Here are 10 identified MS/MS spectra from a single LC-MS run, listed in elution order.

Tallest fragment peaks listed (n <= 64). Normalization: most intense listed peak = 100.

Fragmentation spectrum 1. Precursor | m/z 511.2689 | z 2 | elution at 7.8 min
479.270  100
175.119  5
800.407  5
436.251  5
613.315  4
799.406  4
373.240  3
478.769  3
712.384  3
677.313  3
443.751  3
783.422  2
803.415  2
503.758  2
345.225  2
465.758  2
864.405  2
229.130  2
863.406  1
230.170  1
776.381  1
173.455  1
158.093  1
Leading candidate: [TMT6plex]-GNM[Oxidation]EVAR
Reliability: fairly confident, 90%
Fragment annotation:
175.119 y1
345.225 y3
677.313 b4
776.381 b5
158.093 y1-NH3
229.130 y2-NH3
613.315 b4-CH4SO
712.384 b5-CH4SO
783.422 b6-CH4SO
373.240 a2
479.270 parent-CH4SO++
230.170 tag ion

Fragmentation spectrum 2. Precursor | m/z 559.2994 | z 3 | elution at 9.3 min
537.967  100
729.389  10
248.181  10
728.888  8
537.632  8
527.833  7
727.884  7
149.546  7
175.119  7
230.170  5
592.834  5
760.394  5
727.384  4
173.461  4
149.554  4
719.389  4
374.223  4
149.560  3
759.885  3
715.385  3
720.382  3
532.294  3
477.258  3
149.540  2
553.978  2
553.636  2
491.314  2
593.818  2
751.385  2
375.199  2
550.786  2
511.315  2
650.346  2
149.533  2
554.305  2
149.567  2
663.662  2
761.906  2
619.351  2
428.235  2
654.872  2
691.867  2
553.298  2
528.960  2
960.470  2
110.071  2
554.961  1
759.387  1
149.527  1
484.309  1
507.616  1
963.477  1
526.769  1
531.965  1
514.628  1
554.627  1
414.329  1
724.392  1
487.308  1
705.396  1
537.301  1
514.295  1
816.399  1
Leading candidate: [TMT6plex]-M[Oxidation]DK[TMT6plex]VHSEAER
Reliability: fairly confident, 90%
Fragment annotation:
175.119 y1
375.199 y3
592.834 y8++
650.346 y9++
751.385 b9++
428.235 b2-CH4SO
537.967 parent-CH4SO+++
553.298 parent-H2O+++
110.071 immonium H
230.170 tag ion
553.636 parent-H2O+++ isotope

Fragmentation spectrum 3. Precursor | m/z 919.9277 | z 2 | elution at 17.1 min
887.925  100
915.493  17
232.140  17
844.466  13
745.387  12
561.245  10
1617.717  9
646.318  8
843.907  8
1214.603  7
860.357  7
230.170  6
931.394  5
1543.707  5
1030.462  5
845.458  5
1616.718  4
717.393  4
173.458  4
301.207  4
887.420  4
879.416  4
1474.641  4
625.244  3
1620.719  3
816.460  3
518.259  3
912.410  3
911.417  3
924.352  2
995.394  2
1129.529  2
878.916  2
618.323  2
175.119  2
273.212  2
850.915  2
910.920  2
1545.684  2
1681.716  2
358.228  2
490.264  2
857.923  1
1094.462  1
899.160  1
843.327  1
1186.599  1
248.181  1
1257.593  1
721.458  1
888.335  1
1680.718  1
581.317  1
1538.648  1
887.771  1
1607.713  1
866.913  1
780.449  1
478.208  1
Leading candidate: [TMT6plex]-AGC[Carbamidomethyl]QVVAPSDM[Oxidation]MDGR
Reliability: fairly confident, 95%
Alternatives: [TMT6plex]-AGC[Carbamidomethyl]QVVAPSDMM[Oxidation]DGR (doubtful, 5%)
Fragment annotation, assuming the first:
175.119 y1
232.140 y2
478.208 y4
625.244 y5
924.352 y8
995.394 y9
1094.462 y10
1538.648 y14
301.207 b1
358.228 b2
518.259 b3
646.318 b4
745.387 b5
915.493 b7
1214.603 b10
1607.713 b13
561.245 y5-CH4SO
860.357 y8-CH4SO
931.394 y9-CH4SO
1030.462 y10-CH4SO
1129.529 y11-CH4SO
1257.593 y12-CH4SO
1474.641 y14-CH4SO
1543.707 b13-CH4SO
273.212 a1
490.264 a3
618.323 a4
717.393 a5
887.925 parent-CH4SO++
910.920 parent-H2O++
911.417 parent-NH3++
230.170 tag ion

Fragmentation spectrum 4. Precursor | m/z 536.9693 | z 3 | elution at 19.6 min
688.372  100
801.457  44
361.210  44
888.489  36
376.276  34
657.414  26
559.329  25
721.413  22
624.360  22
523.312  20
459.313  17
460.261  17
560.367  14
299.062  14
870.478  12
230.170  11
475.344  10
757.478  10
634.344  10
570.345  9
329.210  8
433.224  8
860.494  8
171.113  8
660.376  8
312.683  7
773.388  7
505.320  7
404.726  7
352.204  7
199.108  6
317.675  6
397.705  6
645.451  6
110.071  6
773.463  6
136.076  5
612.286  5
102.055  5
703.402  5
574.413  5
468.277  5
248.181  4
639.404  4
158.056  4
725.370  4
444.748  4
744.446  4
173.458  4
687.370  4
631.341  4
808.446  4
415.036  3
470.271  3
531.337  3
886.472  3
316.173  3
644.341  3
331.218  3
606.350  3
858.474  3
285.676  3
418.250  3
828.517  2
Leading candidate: [TMT6plex]-TEVELSPTM[Oxidation]K[TMT6plex]
Reliability: confident, 99%
Fragment annotation:
376.276 y1
523.312 y2
624.360 y3
312.683 y3++
721.413 y4
361.210 y4++
808.446 y5
404.726 y5++
331.218 b1
460.261 b2
559.329 b3
688.372 b4
801.457 b5
888.489 b6
459.313 y2-CH4SO
606.350 y3-H2O
657.414 y4-CH4SO
703.402 y4-H2O
329.210 y4-CH4SO++
352.204 y4-H2O++
744.446 y5-CH4SO
870.478 b6-H2O
531.337 a3
660.376 a4
773.463 a5
860.494 a6
171.113 int. PT-CO
199.108 int. PT
102.055 immonium E
230.170 tag ion

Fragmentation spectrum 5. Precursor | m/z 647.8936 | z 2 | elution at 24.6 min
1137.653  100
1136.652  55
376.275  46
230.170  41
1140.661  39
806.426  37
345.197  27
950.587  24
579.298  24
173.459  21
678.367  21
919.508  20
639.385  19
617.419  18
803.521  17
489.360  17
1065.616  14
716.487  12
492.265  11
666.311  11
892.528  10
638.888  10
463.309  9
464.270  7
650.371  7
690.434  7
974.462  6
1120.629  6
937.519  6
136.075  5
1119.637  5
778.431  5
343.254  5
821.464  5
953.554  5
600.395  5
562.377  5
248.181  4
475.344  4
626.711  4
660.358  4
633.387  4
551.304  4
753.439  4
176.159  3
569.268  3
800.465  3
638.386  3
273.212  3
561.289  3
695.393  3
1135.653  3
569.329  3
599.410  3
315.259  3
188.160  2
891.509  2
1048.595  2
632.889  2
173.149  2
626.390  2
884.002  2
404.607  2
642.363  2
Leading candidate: [TMT6plex]-DFSVQIK[TMT6plex]
Reliability: confident, 99%
Fragment annotation:
376.275 y1
489.360 y2
617.419 y3
716.487 y4
803.521 y5
950.587 y6
345.197 b1
492.265 b2
579.298 b3
678.367 b4
806.426 b5
919.508 b6
599.410 y3-H2O
600.395 y3-NH3
561.289 b3-H2O
660.358 b4-H2O
464.270 a2
551.304 a3
650.371 a4
778.431 a5
891.509 a6
638.888 parent-H2O++
639.385 parent-NH3++
230.170 tag ion

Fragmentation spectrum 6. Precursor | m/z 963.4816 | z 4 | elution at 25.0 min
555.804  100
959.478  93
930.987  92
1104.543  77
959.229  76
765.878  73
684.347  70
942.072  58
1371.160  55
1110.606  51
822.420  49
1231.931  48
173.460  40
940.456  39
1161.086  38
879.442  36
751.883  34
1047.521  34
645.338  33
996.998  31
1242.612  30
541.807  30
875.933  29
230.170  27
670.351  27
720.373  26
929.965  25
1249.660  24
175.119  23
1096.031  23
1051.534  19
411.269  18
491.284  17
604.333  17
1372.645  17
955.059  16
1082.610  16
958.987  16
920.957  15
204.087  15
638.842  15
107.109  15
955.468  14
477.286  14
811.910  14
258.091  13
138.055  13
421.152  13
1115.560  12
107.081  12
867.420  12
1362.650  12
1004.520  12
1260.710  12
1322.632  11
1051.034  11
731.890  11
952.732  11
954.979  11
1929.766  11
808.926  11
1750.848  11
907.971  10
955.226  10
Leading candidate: [TMT6plex]-K[TMT6plex]AYC[Carbamidomethyl]EPC[Carbamidomethyl]YINTLEQC[Carbamidomethyl]NVC[Carbamidomethyl]SK[TMT6plex]PIMER
Reliability: confident, 99%
Fragment annotation:
175.119 y1
645.338 y5
1249.660 y8
731.890 y10++
811.910 y11++
1750.848 y12
875.933 y12++
940.456 y13++
996.998 y14++
1047.521 y15++
1104.543 y16++
1161.086 y17++
1242.612 y18++
1322.632 y19++
1371.160 y20++
411.269 b3++
491.284 b4++
1110.606 b5
555.804 b5++
604.333 b6++
684.347 b7++
765.878 b8++
822.420 b9++
879.442 b10++
929.965 b11++
1051.034 b13++
867.420 y12-NH3++
1096.031 y16-NH3++
1362.650 y20-NH3++
920.957 b11-H2O++
1372.645 b18-H2O++
1082.610 a5
958.987 parent-H2O++++
959.229 parent-NH3++++
258.091 int. PC[Carbamidomethyl]
421.152 int. PC[Carbamidomethyl]Y
230.170 tag ion
959.478 parent-NH3++++ isotope
1051.534 b13++ isotope

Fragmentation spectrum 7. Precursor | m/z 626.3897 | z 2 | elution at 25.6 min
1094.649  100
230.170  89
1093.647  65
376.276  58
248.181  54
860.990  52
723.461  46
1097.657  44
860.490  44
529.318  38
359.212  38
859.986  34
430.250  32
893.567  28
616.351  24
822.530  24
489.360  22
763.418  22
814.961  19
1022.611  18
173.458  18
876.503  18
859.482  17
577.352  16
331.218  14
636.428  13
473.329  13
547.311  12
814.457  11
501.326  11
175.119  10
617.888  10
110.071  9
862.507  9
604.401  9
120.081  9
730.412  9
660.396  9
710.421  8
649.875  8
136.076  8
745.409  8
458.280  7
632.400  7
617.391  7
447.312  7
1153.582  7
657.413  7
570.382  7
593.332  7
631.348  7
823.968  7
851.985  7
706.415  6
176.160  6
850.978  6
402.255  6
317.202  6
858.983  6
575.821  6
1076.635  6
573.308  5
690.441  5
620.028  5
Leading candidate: [TMT6plex]-EAVSFLK[TMT6plex]
Reliability: confident, 99%
Fragment annotation:
376.276 y1
489.360 y2
636.428 y3
723.461 y4
822.530 y5
893.567 y6
359.212 b1
430.250 b2
529.318 b3
616.351 b4
763.418 b5
876.503 b6
745.409 b5-H2O
331.218 a1
402.255 a2
501.326 a3
120.081 immonium F
230.170 tag ion

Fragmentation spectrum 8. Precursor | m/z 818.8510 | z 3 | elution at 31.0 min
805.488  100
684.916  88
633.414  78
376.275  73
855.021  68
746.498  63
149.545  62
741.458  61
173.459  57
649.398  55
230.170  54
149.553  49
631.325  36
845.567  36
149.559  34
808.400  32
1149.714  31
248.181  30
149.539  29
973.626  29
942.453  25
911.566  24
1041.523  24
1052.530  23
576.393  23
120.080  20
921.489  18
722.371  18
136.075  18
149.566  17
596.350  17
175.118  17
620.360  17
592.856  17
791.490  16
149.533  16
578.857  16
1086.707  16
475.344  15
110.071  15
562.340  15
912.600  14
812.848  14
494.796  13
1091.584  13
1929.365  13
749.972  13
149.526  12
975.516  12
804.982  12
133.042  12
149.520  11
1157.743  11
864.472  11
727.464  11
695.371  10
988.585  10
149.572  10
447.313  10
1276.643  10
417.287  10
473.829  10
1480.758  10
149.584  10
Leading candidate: [TMT6plex]-SQADK[TMT6plex]PVLAIQVLGTVK[TMT6plex]
Reliability: confident, 99%
Fragment annotation:
376.275 y1
475.344 y2
576.393 y3
633.414 y4
746.498 y5
845.567 y6
973.626 y7
1086.707 y8
1157.743 y9
912.600 y13++
631.325 b4
988.585 b5
494.796 b5++
592.856 b7++
649.398 b8++
684.916 b9++
741.458 b10++
805.488 b11++
855.021 b12++
911.566 b13++
812.848 parent-H2O+++
230.170 tag ion

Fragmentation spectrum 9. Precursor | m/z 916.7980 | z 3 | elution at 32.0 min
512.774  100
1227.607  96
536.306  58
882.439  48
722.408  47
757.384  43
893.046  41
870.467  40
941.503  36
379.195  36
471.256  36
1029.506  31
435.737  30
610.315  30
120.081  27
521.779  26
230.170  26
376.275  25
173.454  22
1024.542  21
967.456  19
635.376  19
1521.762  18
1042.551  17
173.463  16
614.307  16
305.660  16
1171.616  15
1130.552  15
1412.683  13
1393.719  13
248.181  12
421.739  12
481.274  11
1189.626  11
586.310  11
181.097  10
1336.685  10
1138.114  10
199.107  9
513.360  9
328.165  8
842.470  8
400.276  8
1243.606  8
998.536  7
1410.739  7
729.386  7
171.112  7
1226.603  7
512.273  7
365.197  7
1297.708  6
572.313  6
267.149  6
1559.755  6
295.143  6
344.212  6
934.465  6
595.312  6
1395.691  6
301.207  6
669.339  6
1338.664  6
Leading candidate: [TMT6plex]-NHEFIATFFGQPTFC[Carbamidomethyl]SVC[Carbamidomethyl]K[TMT6plex]
Reliability: confident, 99%
Fragment annotation:
376.275 y1
536.306 y2
635.376 y3
722.408 y4
882.439 y5
1029.506 y6
1130.552 y7
1227.607 y8
614.307 y8++
1412.683 y10
1559.755 y11
344.212 b1
481.274 b2
610.315 b3
305.660 b3++
757.384 b4
379.195 b4++
870.467 b5
435.737 b5++
941.503 b6
471.256 b6++
1042.551 b7
521.779 b7++
1189.626 b8
595.312 b8++
1336.685 b9
1393.719 b10
1521.762 b11
1024.542 b7-H2O
512.774 b7-H2O++
1171.616 b8-H2O
586.310 b8-H2O++
729.386 a4
842.470 a5
171.112 int. PT-CO
181.097 int. PT-H2O
199.107 int. PT
267.149 int. FF-CO
295.143 int. FF
120.081 immonium F
230.170 tag ion

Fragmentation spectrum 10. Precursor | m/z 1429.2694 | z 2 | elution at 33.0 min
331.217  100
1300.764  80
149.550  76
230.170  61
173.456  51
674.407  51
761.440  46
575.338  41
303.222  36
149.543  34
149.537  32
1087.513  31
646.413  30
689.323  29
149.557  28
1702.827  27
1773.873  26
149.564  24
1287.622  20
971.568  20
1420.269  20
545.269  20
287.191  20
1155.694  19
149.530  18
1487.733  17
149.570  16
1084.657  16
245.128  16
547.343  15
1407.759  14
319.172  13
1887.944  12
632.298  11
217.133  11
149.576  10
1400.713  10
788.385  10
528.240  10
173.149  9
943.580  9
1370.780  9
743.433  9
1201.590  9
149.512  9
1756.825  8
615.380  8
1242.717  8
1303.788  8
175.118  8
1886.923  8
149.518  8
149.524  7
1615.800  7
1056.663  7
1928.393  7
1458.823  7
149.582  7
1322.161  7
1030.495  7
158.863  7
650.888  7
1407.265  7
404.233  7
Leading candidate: [TMT6plex]-TPFVSPLLASQSLSIGNQVGSPESGR
Reliability: confident, 99%
Fragment annotation:
175.118 y1
319.172 y3
545.269 y5
632.298 y6
689.323 y7
788.385 y8
1030.495 y10
1087.513 y11
1287.622 y13
1400.713 y14
1487.733 y15
1615.800 y16
1702.827 y17
1773.873 y18
1886.923 y19
331.217 b1
575.338 b3
674.407 b4
761.440 b5
971.568 b7
1084.657 b8
1155.694 b9
1242.717 b10
1370.780 b11
528.240 y5-NH3
1756.825 y18-NH3
743.433 b5-H2O
303.222 a1
547.343 a3
646.413 a4
943.580 a7
1056.663 a8
1420.269 parent-H2O++
217.133 int. PF-CO
245.128 int. PF
230.170 tag ion

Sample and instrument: The origin of the sample is Homo sapiens. Sample conditions: material: sperm from semen; clinical group: normal. Digest: trypsin. Setup: Orbitrap Fusion, HCD.